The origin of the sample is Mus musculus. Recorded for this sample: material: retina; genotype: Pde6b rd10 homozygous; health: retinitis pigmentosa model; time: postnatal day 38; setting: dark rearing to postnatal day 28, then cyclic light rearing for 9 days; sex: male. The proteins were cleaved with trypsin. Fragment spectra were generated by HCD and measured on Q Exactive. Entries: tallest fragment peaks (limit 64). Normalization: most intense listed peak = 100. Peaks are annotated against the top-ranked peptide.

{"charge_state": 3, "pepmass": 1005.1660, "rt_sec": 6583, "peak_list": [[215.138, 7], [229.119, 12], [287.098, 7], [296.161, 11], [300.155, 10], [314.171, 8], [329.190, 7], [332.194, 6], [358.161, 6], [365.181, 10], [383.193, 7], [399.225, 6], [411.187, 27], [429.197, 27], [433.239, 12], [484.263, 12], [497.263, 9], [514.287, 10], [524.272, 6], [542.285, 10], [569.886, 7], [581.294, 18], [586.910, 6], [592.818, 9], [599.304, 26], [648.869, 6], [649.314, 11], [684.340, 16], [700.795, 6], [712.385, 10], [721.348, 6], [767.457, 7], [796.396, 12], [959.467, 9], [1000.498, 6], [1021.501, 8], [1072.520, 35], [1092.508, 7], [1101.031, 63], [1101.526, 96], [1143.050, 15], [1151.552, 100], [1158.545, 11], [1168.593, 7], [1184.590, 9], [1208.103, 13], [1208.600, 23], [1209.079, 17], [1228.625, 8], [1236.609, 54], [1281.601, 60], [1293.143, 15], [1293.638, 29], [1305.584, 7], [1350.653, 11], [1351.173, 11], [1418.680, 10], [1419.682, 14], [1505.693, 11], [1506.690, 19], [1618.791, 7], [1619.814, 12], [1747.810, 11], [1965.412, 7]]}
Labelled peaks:
- 484.263: y4
- 684.340: y6 +AE
- 1281.601: y11
- 1418.680: y12 +H
- 1505.693: y13 +S
- 1618.791: y14 +I
- 1747.810: y15 +E
- 959.467: y17(2+) +GI
- 1072.520: y19(2+) +PE
- 1151.552: y21(2+) +TG
- 1208.103: y22(2+) +I
- 1236.609: y23(2+) +G
- 1293.143: y24(2+) +L
- 1350.653: y25(2+) +D
- 314.171: b3 +EAL
- 429.197: b4 +D
- 542.285: b5 +L
- 599.304: b6 +G
- 712.385: b7 +I
- 1101.031: b21(2+)
- 1092.508: y20-17(2+)
- 1143.050: y21-17(2+)
- 296.161: b3-18
- 411.187: b4-18
- 524.272: b5-18
- 581.294: b6-18
- 514.287: a5
- 215.138: int(IT)
- 229.119: int(LD)
- 300.155: int(ALD)
- 399.225: int(LDLG)
- 1101.526: b21(2+) iso1
- 1208.600: y22(2+) iso1
- 1293.638: y24(2+) iso1
- 1419.682: y12 iso1
- 1506.690: y13 iso1
Putative peptide: EALDLGITGPEGIEISHPEELEAEATHR (99%)
Mods: none; Molecular formula: C129H205N35O48; Share of listed intensity explained: 77%; Backbone bonds with an ion: 15 of 27; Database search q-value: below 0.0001; From protein: Dihydropyrimidinase-related protein 5 (Dpysl5, Q9EQF6); Protein positions: 204-231; Species: Mus musculus; Stretches of unproven order: E1-L3, T8-G9, P10-E11, G12-I13, P18-L21, A23-E24, A25-R28